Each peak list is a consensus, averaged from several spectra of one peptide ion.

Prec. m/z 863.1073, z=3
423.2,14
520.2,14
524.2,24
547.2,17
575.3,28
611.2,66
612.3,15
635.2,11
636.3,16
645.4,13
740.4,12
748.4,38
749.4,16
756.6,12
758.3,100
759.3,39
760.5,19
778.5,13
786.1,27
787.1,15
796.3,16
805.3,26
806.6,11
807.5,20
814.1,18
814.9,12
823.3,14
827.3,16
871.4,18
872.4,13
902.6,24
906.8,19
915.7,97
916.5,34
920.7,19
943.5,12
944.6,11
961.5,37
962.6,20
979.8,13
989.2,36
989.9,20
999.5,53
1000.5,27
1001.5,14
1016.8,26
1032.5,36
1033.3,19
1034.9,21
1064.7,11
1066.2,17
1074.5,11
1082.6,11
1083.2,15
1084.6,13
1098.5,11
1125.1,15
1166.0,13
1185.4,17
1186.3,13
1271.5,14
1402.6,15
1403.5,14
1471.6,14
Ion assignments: 423.2 is y(3), 520.2 is b(5), 524.2 is y(4), 611.2 is y(5), 612.3 is y(5) M+1, 635.2 is b(6), 636.3 is b(14)-H2O++, 645.4 is b(14)++, 748.4 is b(7), 749.4 is b(7) M+1, 758.3 is y(6), 759.3 is y(6) M+1, 778.5 is y(14)++, 786.1 is b(17)-H2O++, 805.3 is b(8), 814.1 is y(15)++, 871.4 is y(7), 915.7 is b(19)++, 920.7 is y(18)++, 943.5 is b(10)-H2O, 961.5 is b(10), 962.6 is b(10) M+1, 989.2 is b(20)++, 999.5 is y(8), 1000.5 is y(8) M+1, 1032.5 is b(11) or b(21)++, 1083.2 is b(22)++, 1098.5 is y(9), 1402.6 is b(15), 1403.5 is b(15) M+1
Leading candidate: AGEYVDLGGVAGTVLSVQIFSTTM(ox)R
Confidence: 99%
Modifications: oxidation on M24 | Molecular formula: C113H183N29O38S | Theoretical neutral mass: 2586.3000 Da | Protein match: Small-conductance mechanosensitive channel (mscS, P0C0S1) | Residues the ladder does not order: A1-V5, G9-V10, G12-V14, T23-R25

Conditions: The sample derives from Escherichia coli. Fragmented by CID. Fragments were measured at unit resolution, so match them within 0.5 m/z.